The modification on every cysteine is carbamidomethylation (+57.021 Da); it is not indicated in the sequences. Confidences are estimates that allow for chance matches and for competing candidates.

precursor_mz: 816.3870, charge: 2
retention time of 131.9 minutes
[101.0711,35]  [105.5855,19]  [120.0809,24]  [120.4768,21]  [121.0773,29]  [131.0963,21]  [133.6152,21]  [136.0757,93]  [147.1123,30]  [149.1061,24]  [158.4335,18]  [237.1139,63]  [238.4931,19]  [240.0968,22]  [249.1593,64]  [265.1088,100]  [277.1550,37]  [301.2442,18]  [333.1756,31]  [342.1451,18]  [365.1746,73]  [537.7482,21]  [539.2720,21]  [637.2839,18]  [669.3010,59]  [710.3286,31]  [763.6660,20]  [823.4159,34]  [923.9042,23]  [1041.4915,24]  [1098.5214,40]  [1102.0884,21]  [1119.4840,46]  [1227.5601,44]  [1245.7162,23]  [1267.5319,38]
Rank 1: LYQEGSMLTFEGEK
Assignment confidence: 99%
Mods: none; Chemical formula: C72H110N16O25S; Theoretical neutral mass: 1630.7549 Da; Mass error: +2.8 ppm; Matched intensity: 44%; Cleavages seen: 8 of 13; Neutral mass: 1630.759 Da; Termini: one end was not made by the enzyme; Order not fixed by the main ion series: L1-Y2, S6-M7, T9-E11, G12-E13
Fragment annotation: 101.07 immonium Q, 120.08 immonium F, 136.08 immonium Y, 147.11 y1, 249.16 a2, 277.16 b2, 333.18 y3, 669.30 y12-H2O++, 710.33 y6, 823.42 y7, 1041.49 y9, 1098.52 y10, 1227.56 y11

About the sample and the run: The sample was obtained from Physcomitrium patens. The sample: material: protonema; treatment: high light; time: 1 h; mixed genotypes: wild type background (plastid roGFP2 sensor line) and gr1 knockout. The enzyme used for digestion was trypsin. Precursors were fragmented using HCD; instrument: Q Exactive.